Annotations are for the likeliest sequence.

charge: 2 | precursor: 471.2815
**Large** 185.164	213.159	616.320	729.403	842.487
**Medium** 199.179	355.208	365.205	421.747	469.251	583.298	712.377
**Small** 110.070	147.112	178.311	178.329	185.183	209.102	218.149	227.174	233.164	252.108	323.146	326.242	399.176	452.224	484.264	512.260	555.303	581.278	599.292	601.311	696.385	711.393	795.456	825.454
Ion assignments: 147.112: y1 +K, 218.149: y2 +A, 355.208: y3 +H, 469.251: y4 +N, 616.320: y5 +F, 729.403: y6 +L, 365.205: y6++, 842.487: y7 +L, 421.747: y7++, 213.159: b2 +VL, 326.242: b3 +L, 795.456: b7, 452.224: y4-NH3, 599.292: y5-NH3, 712.377: y6-NH3, 825.454: y7-NH3, 185.164: a2, 199.179: LL-CO internal, 209.102: HA internal, 227.174: LL internal, 252.108: NH internal, 323.146: NHA internal, 399.176: FNH internal, 512.260: LFNH internal, 110.070: immonium H
Top candidate: VLLFNHAK
Posterior probability: 99%
Modifications: none
Chemical formula: C45H72N12O10
Theoretical neutral mass: 940.5494 Da
Precursor error: -1.0 ppm
Share of listed intensity explained: 93%
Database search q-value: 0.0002
Observed mass: 940.548 Da
Residues whose order the peaks leave open: none

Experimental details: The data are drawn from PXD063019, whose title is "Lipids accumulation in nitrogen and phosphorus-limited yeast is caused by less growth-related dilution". The study's record names Yarrowia lipolytica and Rhodotorula toruloides. The study tests whether lipid accumulation in nitrogen- or phosphorus-limited oleaginous yeasts comes from higher lipid biosynthetic flux or from less dilution by growth, using 13C-glucose tracing and quantitative proteomics in Rhodotorula toruloides and Yarrowia lipolytica. These runs are label-free, absolute-quantification proteomics of R. toruloides lysate spiked with the UPS2 standard and fractionated by reverse-phase HPLC. Recorded for this sample: strain: IFO0880; material: cells; method: label-free data-dependent acquisition, Orbitrap Fusion Lumos. Cleaved with trypsin. Method used for fragmentation: HCD.